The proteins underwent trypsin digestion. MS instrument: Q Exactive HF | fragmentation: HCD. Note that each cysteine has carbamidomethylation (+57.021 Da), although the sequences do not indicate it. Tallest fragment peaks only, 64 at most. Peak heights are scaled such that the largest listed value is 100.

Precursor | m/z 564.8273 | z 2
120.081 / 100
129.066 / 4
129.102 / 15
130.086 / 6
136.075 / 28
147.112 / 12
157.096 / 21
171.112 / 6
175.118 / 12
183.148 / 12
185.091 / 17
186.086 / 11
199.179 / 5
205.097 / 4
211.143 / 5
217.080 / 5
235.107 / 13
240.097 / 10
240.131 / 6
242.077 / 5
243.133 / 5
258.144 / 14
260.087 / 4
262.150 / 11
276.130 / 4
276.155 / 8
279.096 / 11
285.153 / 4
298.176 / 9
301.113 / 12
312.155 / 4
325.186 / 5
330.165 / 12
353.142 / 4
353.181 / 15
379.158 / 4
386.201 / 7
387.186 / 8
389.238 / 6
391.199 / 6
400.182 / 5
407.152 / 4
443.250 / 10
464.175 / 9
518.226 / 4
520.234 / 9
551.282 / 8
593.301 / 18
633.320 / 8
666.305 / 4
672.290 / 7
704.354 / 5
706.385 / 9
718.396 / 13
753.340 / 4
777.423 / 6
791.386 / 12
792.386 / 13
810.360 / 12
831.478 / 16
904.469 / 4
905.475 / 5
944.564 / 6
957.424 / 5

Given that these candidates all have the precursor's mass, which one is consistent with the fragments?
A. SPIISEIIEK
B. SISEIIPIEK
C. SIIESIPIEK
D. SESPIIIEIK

A, sequence SPIISEIIEK.

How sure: 99%
Annotation: 147.112 y1+, 276.155 y2+, 389.238 y3+, 718.396 y6+, 831.478 y7+, 944.564 y8+, 185.091 b2+, 298.176 b3+, 129.102 y1-H2O+, 130.086 y1-NH3+, 258.144 y2-H2O+, 157.096 a2+
Looks chimeric with: YDGQVAVFGSDFQEK/3 at m/z 563.93, with 279.096 b2+, 464.175 b4+, 551.282 y4+, 666.305 y5+, 753.340 y6+, 810.360 y7+, 957.424 y8+